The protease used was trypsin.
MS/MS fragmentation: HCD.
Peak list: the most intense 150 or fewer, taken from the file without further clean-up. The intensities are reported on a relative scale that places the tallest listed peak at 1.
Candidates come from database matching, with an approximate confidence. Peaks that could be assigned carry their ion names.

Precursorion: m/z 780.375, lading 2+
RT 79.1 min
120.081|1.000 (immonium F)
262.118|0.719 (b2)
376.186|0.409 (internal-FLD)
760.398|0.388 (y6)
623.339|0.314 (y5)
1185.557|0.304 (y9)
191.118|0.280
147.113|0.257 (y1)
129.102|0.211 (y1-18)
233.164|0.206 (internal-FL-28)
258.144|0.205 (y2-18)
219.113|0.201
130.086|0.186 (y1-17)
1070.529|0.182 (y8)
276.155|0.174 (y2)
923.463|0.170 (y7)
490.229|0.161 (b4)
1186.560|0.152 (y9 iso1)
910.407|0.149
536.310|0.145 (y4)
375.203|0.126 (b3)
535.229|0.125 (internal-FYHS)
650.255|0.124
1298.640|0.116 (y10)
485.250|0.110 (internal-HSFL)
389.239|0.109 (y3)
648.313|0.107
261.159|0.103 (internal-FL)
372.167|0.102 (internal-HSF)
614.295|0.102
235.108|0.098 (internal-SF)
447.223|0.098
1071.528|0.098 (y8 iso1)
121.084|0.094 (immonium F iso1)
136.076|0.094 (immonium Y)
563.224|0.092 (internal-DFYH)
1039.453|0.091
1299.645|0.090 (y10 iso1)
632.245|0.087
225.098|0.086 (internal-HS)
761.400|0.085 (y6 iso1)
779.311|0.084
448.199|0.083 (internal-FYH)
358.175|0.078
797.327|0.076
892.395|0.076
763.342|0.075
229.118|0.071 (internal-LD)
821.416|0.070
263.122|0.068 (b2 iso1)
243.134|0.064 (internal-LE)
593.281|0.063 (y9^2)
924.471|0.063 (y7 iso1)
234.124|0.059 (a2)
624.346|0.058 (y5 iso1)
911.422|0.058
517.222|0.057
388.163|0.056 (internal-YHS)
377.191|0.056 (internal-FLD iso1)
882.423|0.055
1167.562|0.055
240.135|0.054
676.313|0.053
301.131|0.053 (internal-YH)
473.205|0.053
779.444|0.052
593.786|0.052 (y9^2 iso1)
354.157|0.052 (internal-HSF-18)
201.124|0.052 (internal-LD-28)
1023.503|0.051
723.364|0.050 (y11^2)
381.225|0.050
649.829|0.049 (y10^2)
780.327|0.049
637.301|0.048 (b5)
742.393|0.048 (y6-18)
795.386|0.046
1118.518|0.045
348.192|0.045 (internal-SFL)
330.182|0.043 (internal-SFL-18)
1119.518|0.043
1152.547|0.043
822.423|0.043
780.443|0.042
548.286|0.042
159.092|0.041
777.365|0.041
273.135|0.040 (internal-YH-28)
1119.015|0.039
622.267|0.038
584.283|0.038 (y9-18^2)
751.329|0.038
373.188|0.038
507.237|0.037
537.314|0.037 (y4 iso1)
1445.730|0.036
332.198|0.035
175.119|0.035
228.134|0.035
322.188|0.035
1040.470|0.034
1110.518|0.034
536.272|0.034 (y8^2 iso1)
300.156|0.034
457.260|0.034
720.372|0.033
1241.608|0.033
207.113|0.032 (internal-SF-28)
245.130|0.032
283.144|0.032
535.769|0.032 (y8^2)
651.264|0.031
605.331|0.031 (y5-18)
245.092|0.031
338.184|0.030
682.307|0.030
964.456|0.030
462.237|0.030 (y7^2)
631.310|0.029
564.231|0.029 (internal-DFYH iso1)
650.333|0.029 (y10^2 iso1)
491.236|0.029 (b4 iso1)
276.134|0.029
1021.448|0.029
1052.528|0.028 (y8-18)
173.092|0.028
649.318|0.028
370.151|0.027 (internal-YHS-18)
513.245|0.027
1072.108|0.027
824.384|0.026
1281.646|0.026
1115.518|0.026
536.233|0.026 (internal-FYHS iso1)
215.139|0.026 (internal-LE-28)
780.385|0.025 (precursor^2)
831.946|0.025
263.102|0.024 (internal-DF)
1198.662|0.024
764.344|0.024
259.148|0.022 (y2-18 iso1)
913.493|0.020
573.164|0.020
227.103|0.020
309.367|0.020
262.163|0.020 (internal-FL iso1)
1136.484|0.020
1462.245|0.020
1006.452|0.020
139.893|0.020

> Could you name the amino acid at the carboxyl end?
K (lysine).

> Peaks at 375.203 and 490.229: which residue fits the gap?
Here the gap is 115.026, a match for aspartate (D) with its residue mass of 115.027.

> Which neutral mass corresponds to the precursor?
Taking the proton mass 1.00728 off the m/z and then multiplying by 2 gives 1558.735 Da.

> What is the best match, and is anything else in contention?
1. [Carbamyl]-AFLDFYHSFLEK, probability 90%

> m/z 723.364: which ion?
That's y11^2 at m/z 723.364, in other words the last 11 residues (FLDFYHSFLEK), charge 2+.

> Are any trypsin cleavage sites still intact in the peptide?
No.

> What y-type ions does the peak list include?
y1, y2, y3, y4, y5, y6, y7, y8, y9, y10 and y11.

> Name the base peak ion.
m/z 120.081 = immonium F; the immonium ion of phenylalanine.